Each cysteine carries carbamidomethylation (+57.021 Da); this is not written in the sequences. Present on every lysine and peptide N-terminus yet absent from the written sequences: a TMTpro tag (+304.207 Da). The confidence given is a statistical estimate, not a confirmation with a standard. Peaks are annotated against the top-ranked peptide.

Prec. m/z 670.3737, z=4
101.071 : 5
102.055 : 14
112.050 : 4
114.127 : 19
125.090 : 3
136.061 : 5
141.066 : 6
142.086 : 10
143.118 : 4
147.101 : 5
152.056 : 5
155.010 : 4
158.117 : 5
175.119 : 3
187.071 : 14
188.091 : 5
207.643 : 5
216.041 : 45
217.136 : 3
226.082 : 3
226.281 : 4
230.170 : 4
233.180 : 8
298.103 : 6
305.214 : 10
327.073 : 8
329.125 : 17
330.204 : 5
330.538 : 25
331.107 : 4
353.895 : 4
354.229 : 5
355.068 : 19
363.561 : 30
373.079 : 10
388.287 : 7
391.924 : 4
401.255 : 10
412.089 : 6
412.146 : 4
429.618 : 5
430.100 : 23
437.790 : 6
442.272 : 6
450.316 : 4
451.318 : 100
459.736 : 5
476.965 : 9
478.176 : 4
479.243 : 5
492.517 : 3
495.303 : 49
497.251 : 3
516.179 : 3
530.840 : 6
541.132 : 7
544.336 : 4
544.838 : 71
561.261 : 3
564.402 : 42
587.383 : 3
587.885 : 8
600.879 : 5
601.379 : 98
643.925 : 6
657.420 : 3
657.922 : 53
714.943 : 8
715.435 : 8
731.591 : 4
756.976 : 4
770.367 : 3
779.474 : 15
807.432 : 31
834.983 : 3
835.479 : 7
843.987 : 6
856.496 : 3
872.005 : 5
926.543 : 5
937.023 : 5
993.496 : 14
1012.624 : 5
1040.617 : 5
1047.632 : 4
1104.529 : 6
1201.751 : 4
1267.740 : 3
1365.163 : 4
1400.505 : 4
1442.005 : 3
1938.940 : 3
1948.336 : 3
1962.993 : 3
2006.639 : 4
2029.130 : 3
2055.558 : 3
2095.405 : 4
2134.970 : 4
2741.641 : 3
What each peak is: 451.318 [y1 +K] | 564.402 [y2 +I] | 807.432 [y3 +Y[Phospho]] | 993.496 [y5 +GE] | 497.251 [y5++] | 442.272 [b1 +H] | 437.790 [b2++ +K] | 495.303 [b3++ +D] | 330.538 [b3+++] | 544.838 [b4++ +V] | 363.561 [b4+++] | 1201.751 [b5 +I] | 601.379 [b5++] | 401.255 [b5+++] | 657.922 [b6++ +I] | 714.943 [b7++ +N] | 476.965 [b7+++] | 872.005 [b10++ +QEG] | 459.736 [y4-H2O++] | 1104.529 [y6-H2O] | 834.983 [b9-NH3++] | 187.071 [int EG] | 355.068 [int EY[Phospho]-H2O] | 373.079 [int EY[Phospho]] | 412.089 [int GEY[Phospho]-H2O] | 430.100 [int GEY[Phospho]] | 101.071 [Q immonium] | 102.055 [E immonium] | 216.041 [Y(ph) immonium] | 305.214 [whole tag]
Proposed sequence: HKDVIINQEGEY[Phospho]IK (prob. 99%)
Mods: phosphorylation on Y12; Molecular formula: C99[13C]21H196N23[15N]6O36P; Calculated monoisotopic mass: 2677.4662 Da; Precursor mass error: -0.2 ppm; Share of listed intensity explained: 67%; Bonds covered: 12 of 13; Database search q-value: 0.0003; From protein: Echinoderm microtubule-associated protein-like 4 (EML4, Q9HC35); Organism: Homo sapiens; Measured neutral mass: 2677.466 Da; Residues whose order the peaks leave open: Q8-E9

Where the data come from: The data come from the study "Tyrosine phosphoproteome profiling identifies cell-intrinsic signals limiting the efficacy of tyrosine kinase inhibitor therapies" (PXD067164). Taxon: Homo sapiens. Sample details: material: cultured cancer cells; medium: RPMI-1640 with 10% FBS; extract: phosphotyrosine peptide immunoprecipitation then Fe-NTA enrichment. Protein cleavage by trypsin. Data were collected with HCD fragmentation on Orbitrap Exploris 480.